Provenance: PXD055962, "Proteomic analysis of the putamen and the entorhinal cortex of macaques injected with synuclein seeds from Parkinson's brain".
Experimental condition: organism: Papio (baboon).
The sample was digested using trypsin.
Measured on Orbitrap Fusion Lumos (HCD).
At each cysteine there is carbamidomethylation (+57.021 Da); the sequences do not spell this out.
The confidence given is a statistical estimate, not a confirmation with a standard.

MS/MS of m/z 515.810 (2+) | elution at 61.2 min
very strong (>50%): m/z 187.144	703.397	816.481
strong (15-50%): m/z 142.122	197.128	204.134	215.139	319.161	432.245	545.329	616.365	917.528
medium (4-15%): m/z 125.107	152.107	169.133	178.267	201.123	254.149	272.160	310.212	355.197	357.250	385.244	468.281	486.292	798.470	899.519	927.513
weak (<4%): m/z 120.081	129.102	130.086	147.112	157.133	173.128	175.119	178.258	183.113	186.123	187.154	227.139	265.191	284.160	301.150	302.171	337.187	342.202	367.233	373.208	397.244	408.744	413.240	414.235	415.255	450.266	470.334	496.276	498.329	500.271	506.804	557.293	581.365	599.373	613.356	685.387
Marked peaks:
y8 816.481
y7 703.397
a2 187.144
b2 215.139
y9 917.528
y6 616.365
y3 319.161
b2-H2O 197.128
y2 204.134
y4 432.245
y5 545.329
b3-H2O 310.212
int. LSAL 385.244
int. LSA 272.160
int. LS 201.123
y8-H2O 798.470
b5-H2O 468.281
int. LSA-H2O 254.149
y9-H2O 899.519
b5 486.292
y9-H2O²⁺ 450.266
precursor-H2O²⁺ 506.804
int. LS-CO 173.128
y1-H2O 129.102
y7-H2O 685.387
y8²⁺ 408.744
b6-H2O 581.365
int. TLS-H2O 284.160
y3-H2O 301.150
int. TLSA 373.208
int. LID 342.202
y1 147.112
int. LS-H2O 183.113
int. TLS 302.171
b6 599.373
y4-H2O 414.235
b4 415.255
y2-H2O 186.123
b4-H2O 397.244
int. ALID 413.240
y1-NH3 130.086
Proposed sequence: LTLSALIDGK (prob. 50%); LTLSALLDGK (prob. 50%)
The sequence fits with Ile and with Leu.